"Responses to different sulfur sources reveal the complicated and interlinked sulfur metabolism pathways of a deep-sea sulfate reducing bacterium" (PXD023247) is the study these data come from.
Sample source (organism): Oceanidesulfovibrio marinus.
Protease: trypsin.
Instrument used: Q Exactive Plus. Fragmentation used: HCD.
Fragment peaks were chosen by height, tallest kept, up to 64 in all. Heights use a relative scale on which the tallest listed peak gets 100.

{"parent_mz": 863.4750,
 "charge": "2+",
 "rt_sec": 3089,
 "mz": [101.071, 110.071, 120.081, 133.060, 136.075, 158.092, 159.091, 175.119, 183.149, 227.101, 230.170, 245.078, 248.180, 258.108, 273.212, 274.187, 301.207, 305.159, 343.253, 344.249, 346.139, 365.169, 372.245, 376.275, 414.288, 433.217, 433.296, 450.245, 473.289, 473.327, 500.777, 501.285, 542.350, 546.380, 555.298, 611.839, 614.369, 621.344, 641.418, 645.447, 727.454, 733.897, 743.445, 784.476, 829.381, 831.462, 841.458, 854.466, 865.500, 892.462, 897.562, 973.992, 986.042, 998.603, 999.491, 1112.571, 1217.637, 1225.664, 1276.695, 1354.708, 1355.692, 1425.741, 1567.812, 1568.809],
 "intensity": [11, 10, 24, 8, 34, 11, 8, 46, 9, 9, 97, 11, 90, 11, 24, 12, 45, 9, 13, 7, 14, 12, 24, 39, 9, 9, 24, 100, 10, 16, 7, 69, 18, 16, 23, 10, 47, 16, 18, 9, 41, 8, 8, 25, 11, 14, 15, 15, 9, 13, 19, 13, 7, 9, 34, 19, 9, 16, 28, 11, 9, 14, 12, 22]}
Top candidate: [+229.1629]-AAELLGLTYDQFR
Confidence: 99%
Lower-ranked matches: none
Molecular formula: C76[13C]4H125N18[15N]O23
Mass error: +3.1 ppm
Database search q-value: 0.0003
Protein: Phage shock protein operon transcriptional activator (pspF, A0ABX6NK02)
Position in protein: 337-349
Protein's organism: Oceanidesulfovibrio marinus
Measured neutral mass: 1724.935 Da
Order taken from the database: Y9-D10, Q11-F12
What each peak is: 450.245 = y3; 230.170 = tag ion; 501.285 = b3; 614.369 = b4; 175.119 = y1; 301.207 = b1; 727.454 = b5; 136.075 = Y immonium; 999.491 = y8; 1276.695 = b10; 784.476 = b6; 273.212 = a1; 372.245 = b2; 120.081 = F immonium; 897.562 = b7; 1112.571 = y9; 1225.664 = y10; 854.466 = precursor-18(2+); 1425.741 = y12; 829.381 = y6; 158.092 = y1-17; 1354.708 = y11; 101.071 = Q immonium; 473.289 = a3; 433.217 = y3-17; 998.603 = b8; 305.159 = y2-17; 344.249 = a2